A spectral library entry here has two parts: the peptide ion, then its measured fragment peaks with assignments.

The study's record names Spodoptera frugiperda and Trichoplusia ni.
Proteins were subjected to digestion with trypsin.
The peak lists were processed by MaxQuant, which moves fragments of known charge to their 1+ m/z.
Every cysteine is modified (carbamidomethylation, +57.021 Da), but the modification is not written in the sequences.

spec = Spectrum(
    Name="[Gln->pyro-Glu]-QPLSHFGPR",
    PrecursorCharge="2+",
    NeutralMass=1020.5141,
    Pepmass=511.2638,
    mz=np.array([110.0717, 115.0870, 120.0812, 129.1026, 130.0866, 131.0817, 136.0759, 143.1181, 147.1130, 158.0924, 159.0768, 171.1130, 173.1287, 175.1193, 179.0932, 181.0617, 181.0973, 182.0450, 183.1130, 183.1494, 187.1443, 193.0610, 197.1037, 199.1808, 201.1236, 208.1082, 209.0922, 225.0986, 229.1183, 251.1502, 255.1455, 257.1414, 272.1719, 285.1353, 288.1194, 294.1814, 303.2135, 312.1663, 329.1937, 348.1663, 459.2386, 476.2628, 500.2627, 518.2731, 528.2578, 535.2997, 546.2674, 555.3634, 611.3145, 613.3208, 626.3996, 634.3680, 659.3459, 665.3434, 682.3385, 693.3329, 700.3529, 733.4410, 750.3564, 796.5048, 813.4366, 862.4833, 1003.6208, 1021.5224]),
    intensity=np.array([100, 7, 21, 27, 17, 22, 29, 21, 24, 7, 27, 8, 30, 50, 14, 7, 35, 6, 9, 8, 8, 12, 11, 6, 18, 14, 33, 17, 6, 6, 16, 7, 18, 8, 20, 9, 8, 7, 66, 7, 11, 92, 9, 22, 13, 29, 21, 9, 13, 84, 19, 29, 6, 14, 8, 7, 59, 13, 6, 13, 24, 8, 13, 33]),
    assignment=["H immonium", "", "F immonium", "", "", "", "", "", "", "y1-NH3", "", "", "int LS-CO", "y1", "", "", "a2", "", "int LS-H2O", "", "", "", "int SH-CO", "", "int LS", "", "b2", "int SH", "", "", "y2-NH3", "int HF-CO", "y2", "int HF", "", "a3", "", "y3-NH3", "y3", "", "y4-NH3", "y4", "", "a5", "b5-H2O", "", "b5", "", "", "y5", "", "", "", "a6", "y6-H2O", "b6", "y6", "", "b7", "", "y7", "", "", "precursor"]
)
Confidence: very strong

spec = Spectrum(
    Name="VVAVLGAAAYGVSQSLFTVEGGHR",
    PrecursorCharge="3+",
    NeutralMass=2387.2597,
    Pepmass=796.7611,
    mz=np.array([120.0809, 129.1022, 136.0756, 143.1178, 147.1129, 157.0969, 157.1333, 171.1129, 171.1491, 174.0549, 175.1189, 185.1286, 185.1649, 199.1440, 200.1029, 213.0868, 213.1596, 216.0978, 225.1594, 242.1498, 258.0887, 270.1809, 271.1397, 284.1216, 284.1936, 292.1293, 299.1714, 312.2255, 313.1864, 341.2161, 341.2548, 363.1651, 369.2487, 380.1240, 383.2644, 399.1993, 412.2541, 426.2213, 555.2619, 617.2665, 618.2699, 621.2983, 635.2976, 639.3074, 654.3306, 755.3771, 778.3288, 826.3942, 867.3879, 898.4073, 902.4462, 955.4349, 1015.5337, 1068.5137, 1102.5634, 1183.5410, 1213.5996, 1230.6218, 1299.6409, 1317.6538, 1416.7277, 1473.7430, 1636.8077, 1707.8379]),
    intensity=np.array([13, 9, 14, 14, 6, 6, 8, 18, 51, 5, 27, 6, 5, 63, 13, 10, 6, 5, 7, 8, 8, 100, 16, 9, 12, 7, 6, 7, 7, 7, 17, 6, 19, 8, 17, 18, 6, 26, 22, 8, 30, 6, 6, 7, 14, 31, 7, 6, 5, 7, 40, 7, 18, 7, 37, 11, 5, 16, 7, 70, 6, 45, 19, 8]),
    assignment=["F immonium", "int GV-CO", "Y immonium", "int VA-CO", "", "int GV", "", "int VA", "a2", "", "y1", "", "int VL-CO", "b2", "int GAA", "", "int VL", "int SQ", "", "int LGA", "", "b3", "int GAAA", "", "", "int AYG", "", "", "int LGAA", "int AVLG", "a4", "int AAYG", "b4", "", "int VAVL", "", "", "y4", "y5", "", "", "", "", "", "y6", "y7", "", "", "", "", "y8", "", "y9", "", "y10", "", "y11-NH3", "y11", "y12-H2O", "y12", "y13", "y14", "y15", "y16"]
)
Confidence: very strong

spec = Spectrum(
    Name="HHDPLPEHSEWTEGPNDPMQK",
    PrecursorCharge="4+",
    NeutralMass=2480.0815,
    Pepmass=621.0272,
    mz=np.array([110.0714, 120.0808, 127.0866, 129.1022, 130.0651, 130.0861, 136.0756, 147.1126, 156.0764, 159.0917, 166.0610, 173.1284, 175.1189, 179.0483, 197.1283, 201.1234, 204.1340, 212.1023, 214.1547, 223.1552, 224.1387, 234.1233, 235.1187, 242.1495, 251.1500, 253.0940, 253.1299, 258.1435, 266.0802, 275.1248, 275.1685, 278.1133, 327.1298, 328.1527, 337.2227, 338.2054, 355.2339, 357.1590, 361.1524, 372.1402, 377.1815, 379.1639, 390.1517, 424.2545, 425.2399, 429.2462, 492.2567, 503.2639, 590.2591, 600.2870, 602.2956, 618.2916, 732.3342, 802.4474, 826.3793, 829.3871, 860.4646, 886.4070, 957.5160, 963.4480, 993.5346, 1054.5684, 1239.6382, 1319.5732]),
    intensity=np.array([66, 23, 9, 37, 33, 21, 33, 32, 9, 8, 39, 9, 26, 46, 11, 12, 9, 8, 20, 13, 14, 27, 11, 40, 53, 14, 23, 16, 61, 34, 11, 20, 9, 8, 11, 12, 44, 10, 9, 16, 24, 26, 22, 8, 9, 8, 12, 58, 12, 12, 35, 10, 15, 10, 8, 26, 21, 12, 61, 12, 100, 53, 37, 10]),
    assignment=["H immonium", "", "", "y1-H2O", "", "y1-NH3", "", "y1", "", "W immonium", "", "", "", "", "", "", "", "", "", "", "", "", "", "", "", "", "", "y2-NH3", "", "b2", "y2", "", "int PND", "", "", "", "", "int PMQ", "", "b3-H2O", "", "", "b3", "", "", "", "", "y4", "b10²⁺", "b5", "", "y5", "y6", "", "b7", "y7", "", "y8", "", "b8", "", "", "", ""]
)
Confidence: very strong

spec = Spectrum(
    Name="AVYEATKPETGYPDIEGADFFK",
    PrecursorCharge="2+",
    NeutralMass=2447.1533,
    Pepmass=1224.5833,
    mz=np.array([110.0716, 120.0809, 129.1024, 130.0863, 136.0757, 143.1179, 147.1129, 171.1129, 173.0918, 212.1390, 213.0870, 227.1030, 230.1500, 263.1382, 265.1181, 283.1763, 284.1230, 289.1547, 293.1129, 294.1810, 301.1870, 302.1358, 326.1705, 328.1510, 334.1759, 364.1498, 371.1922, 420.1766, 435.1855, 435.2286, 441.2502, 447.1871, 455.2142, 463.2190, 465.1982, 489.2346, 491.2123, 506.2602, 520.2477, 534.2581, 546.2568, 548.2345, 556.2761, 617.2919, 635.3044, 676.3281, 684.3348, 698.2977, 745.3897, 760.3142, 795.3683, 813.3762, 845.3765, 926.4621, 1002.4358, 1138.5402, 1245.5310, 1310.6262, 1358.6281, 1459.6710, 1522.7017, 1685.7686, 1813.8629, 2447.1484]),
    intensity=np.array([12, 17, 72, 10, 55, 11, 16, 14, 5, 8, 10, 7, 23, 5, 10, 13, 7, 11, 52, 22, 5, 6, 7, 6, 26, 46, 7, 7, 7, 6, 23, 12, 9, 31, 11, 7, 6, 11, 9, 19, 7, 11, 17, 15, 14, 10, 34, 19, 7, 6, 6, 18, 6, 30, 6, 59, 12, 7, 11, 8, 7, 100, 16, 14]),
    assignment=["", "F immonium", "y1-H2O", "y1-NH3", "Y immonium", "a2", "y1", "b2", "int AT", "int TK-H2O", "int PD", "int PE", "int TK", "int VY", "int YE-CO", "int ATK-H2O", "int EAT-H2O", "", "int YE", "y2", "int ATK", "int EAT", "int PDI", "int PET", "b3", "int YEA", "int IEGA", "", "", "", "y3", "", "int PDIE", "b4", "int YEAT", "int YPDI", "", "a5", "", "b5", "", "int PETGY", "y4", "b6-H2O", "b6", "", "y6", "", "b7-H2O", "", "y7-H2O", "y7", "", "y8", "", "y10", "", "b12", "y12", "y13", "b14", "y15", "y16", ""]
)
Confidence: very strong

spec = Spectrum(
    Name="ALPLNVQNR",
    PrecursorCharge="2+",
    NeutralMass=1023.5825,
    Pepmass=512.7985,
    mz=np.array([110.0716, 112.0872, 115.0868, 120.0810, 129.0660, 129.1024, 130.0865, 136.0757, 147.1127, 157.0975, 157.1336, 158.0921, 159.0919, 161.0921, 173.1286, 174.0546, 174.1241, 175.1190, 183.1493, 185.1285, 186.0874, 186.1223, 187.1440, 197.1284, 199.1801, 201.1234, 211.1441, 228.1344, 253.0933, 272.1353, 282.1805, 285.1559, 289.1620, 321.1547, 325.1871, 326.1721, 338.1820, 396.2617, 400.1925, 417.2205, 424.2552, 441.1985, 450.2301, 516.2891, 526.2435, 529.3100, 613.3061, 627.2913, 630.3315, 636.3103, 641.2991, 723.3417, 726.3907, 740.3754, 743.4157, 747.3793, 754.3855, 823.4424, 824.3870, 840.4681, 850.4243, 868.4350, 908.4308, 925.4548]),
    intensity=np.array([15, 2, 2, 12, 2, 13, 5, 17, 6, 6, 46, 5, 3, 2, 24, 3, 2, 27, 76, 10, 7, 3, 5, 3, 2, 8, 25, 4, 8, 4, 2, 10, 6, 4, 14, 3, 3, 3, 3, 16, 4, 5, 6, 18, 12, 6, 9, 24, 100, 7, 7, 7, 4, 16, 53, 3, 5, 11, 11, 86, 5, 3, 4, 13]),
    assignment=["", "R-NH3 immonium", "", "", "", "", "", "", "", "", "a2", "y1-NH3", "", "", "", "", "", "y1", "int LP-CO", "b2", "", "", "", "", "", "", "int LP", "int LN", "", "y2-NH3", "b3", "", "y2", "", "int PLN", "", "", "", "y3-NH3", "y3", "int PLNV", "", "", "y4", "", "", "y5-NH3", "", "y5", "", "", "", "y6-NH3", "", "y6", "", "", "y7-NH3", "", "y7", "", "", "", ""]
)
Confidence: very strong